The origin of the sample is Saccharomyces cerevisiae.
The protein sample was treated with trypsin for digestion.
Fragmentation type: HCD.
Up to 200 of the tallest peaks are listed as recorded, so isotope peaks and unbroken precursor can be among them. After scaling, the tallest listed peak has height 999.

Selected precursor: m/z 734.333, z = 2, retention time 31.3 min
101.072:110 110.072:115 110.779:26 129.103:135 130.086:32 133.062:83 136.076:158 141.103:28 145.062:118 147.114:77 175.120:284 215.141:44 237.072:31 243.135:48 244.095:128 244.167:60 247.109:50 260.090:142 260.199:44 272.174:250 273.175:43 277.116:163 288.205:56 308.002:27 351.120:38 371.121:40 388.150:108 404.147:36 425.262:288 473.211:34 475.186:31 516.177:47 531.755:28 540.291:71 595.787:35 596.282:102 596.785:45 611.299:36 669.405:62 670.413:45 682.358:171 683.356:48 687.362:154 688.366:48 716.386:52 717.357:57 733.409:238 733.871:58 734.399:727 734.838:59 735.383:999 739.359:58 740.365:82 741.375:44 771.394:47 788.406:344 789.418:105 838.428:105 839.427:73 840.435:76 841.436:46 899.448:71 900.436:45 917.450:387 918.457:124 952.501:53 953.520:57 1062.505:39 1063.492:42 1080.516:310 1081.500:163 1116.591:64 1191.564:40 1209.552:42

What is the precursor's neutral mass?
Using (m/z − 1.00728) × 2, the mass is 1466.651 Da.

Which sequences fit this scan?
SGDQYETFDHLR, 99%

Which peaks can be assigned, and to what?
101.072  Q immonium
110.072  H immonium
136.076  Y immonium
145.062  b2
175.120  y1
244.095  int. DQ
260.090  b3
288.205  y2
371.121  b4-17
388.150  b4
425.262  y3
531.755  y8-18^2
540.291  y4
595.787  y9-18^2
596.282  y9-17^2
596.785  y9-17^2 iso1
687.362  y5
688.366  y5 iso1
771.394  y6-17
788.406  y6
899.448  y7-18
900.436  y7-17
917.450  y7
918.457  y7 iso1
1062.505  y8-18
1063.492  y8-17
1080.516  y8
1191.564  y9-17

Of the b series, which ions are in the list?
b2, b3 and b4.

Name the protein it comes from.
Protoporphyrinogen oxidase (HEM14, P40012), residues 319 to 330.

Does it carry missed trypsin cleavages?
None.

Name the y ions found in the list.
y1, y2, y3, y4, y5, y6, y7 and y8.